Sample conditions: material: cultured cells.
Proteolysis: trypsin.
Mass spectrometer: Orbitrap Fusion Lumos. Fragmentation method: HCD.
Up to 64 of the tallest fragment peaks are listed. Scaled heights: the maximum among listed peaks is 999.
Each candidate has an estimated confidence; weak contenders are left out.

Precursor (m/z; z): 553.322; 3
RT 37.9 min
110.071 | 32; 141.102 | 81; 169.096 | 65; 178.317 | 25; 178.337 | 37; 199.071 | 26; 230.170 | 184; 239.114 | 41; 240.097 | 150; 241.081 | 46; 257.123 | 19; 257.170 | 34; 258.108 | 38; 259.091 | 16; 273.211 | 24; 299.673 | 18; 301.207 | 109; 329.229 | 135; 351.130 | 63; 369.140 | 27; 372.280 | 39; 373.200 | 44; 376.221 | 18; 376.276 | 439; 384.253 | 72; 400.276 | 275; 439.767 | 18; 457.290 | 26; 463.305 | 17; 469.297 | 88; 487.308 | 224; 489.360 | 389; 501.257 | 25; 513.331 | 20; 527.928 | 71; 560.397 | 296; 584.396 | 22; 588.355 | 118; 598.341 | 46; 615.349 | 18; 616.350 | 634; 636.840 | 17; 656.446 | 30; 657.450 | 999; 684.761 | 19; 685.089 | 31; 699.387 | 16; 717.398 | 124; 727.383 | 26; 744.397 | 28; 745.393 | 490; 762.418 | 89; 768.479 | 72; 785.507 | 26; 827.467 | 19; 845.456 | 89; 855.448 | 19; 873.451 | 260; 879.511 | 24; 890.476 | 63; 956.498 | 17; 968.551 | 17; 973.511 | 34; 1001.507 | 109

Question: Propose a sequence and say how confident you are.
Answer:
1) (+229.16)-AVSEEQQPALK(+229.16) | 99%

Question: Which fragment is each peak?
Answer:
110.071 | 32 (?); 141.102 | 81 (int. PA-CO); 169.096 | 65 (int. PA); 178.317 | 25 (?); 178.337 | 37 (?); 199.071 | 26 (?); 230.170 | 184 (whole tag); 239.114 | 41 (?); 240.097 | 150 (int. EQ-H2O); 241.081 | 46 (int. EE-H2O); 257.123 | 19 (int. QQ); 257.170 | 34 (?); 258.108 | 38 (int. EQ); 259.091 | 16 (int. EE); 273.211 | 24 (a1+); 299.673 | 18 (?); 301.207 | 109 (b1+); 329.229 | 135 (y4++); 351.130 | 63 (?); 369.140 | 27 (?); 372.280 | 39 (a2+); 373.200 | 44 (?); 376.221 | 18 (?); 376.276 | 439 (y1+); 384.253 | 72 (?); 400.276 | 275 (b2+); 439.767 | 18 (?); 457.290 | 26 (y6++); 463.305 | 17 (?); 469.297 | 88 (b3-H2O+); 487.308 | 224 (b3+); 489.360 | 389 (y2+); 501.257 | 25 (?); 513.331 | 20 (?); 527.928 | 71 (?); 560.397 | 296 (y3+); 584.396 | 22 (?); 588.355 | 118 (a4+); 598.341 | 46 (b4-H2O+); 615.349 | 18 (?); 616.350 | 634 (b4+); 636.840 | 17 (?); 656.446 | 30 (?); 657.450 | 999 (y4+); 684.761 | 19 (?); 685.089 | 31 (?); 699.387 | 16 (?); 717.398 | 124 (a5+); 727.383 | 26 (b5-H2O+); 744.397 | 28 (?); 745.393 | 490 (b5+); 762.418 | 89 (?); 768.479 | 72 (y5-NH3+); 785.507 | 26 (y5+); 827.467 | 19 (?); 845.456 | 89 (a6+); 855.448 | 19 (b6-H2O+); 873.451 | 260 (b6+); 879.511 | 24 (?); 890.476 | 63 (?); 956.498 | 17 (?); 968.551 | 17 (?); 973.511 | 34 (a7+); 1001.507 | 109 (b7+)

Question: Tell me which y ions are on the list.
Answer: y1, y2, y3, y4, y5 and y6.

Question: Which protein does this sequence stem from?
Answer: ATP-binding cassette sub-family F member 1 (ABCF1, Q8NE71), residues 164 to 174.